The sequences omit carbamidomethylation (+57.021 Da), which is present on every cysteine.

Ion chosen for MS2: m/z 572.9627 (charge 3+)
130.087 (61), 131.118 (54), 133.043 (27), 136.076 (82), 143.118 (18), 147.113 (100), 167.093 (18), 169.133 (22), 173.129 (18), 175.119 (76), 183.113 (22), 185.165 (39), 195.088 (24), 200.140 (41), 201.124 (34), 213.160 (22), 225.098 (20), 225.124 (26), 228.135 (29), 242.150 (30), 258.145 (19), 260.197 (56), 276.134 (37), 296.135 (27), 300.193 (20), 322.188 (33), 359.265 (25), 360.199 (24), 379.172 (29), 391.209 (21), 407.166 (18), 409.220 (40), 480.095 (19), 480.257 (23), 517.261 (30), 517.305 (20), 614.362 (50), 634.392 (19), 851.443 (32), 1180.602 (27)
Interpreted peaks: 147.113: y1 | 260.197: y2 | 359.265: y3 | 634.392: y5 | 851.443: y7 | 1180.602: y10 | 242.150: b2 | 130.087: y1-NH3 | 225.124: b2-NH3 | 360.199: b7-H2O^2+ | 296.135: internal-TGH | 133.043: imm C(cam)
Putative peptide: IQTGHSLEGCFQVIK, probability 99%
Chemical formula: C75H121N21O23S | Protein match: Ubiquitin-like modifier-activating enzyme 6 (UBA6, F6SA09) | Residues: 673-687 | Precursor neutral mass: 1715.866 Da

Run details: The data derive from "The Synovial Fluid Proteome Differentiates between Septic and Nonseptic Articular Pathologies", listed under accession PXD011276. The origin of the sample is Equus caballus. The peptides come from proteins digested with trypsin. Data acquired on Q Exactive.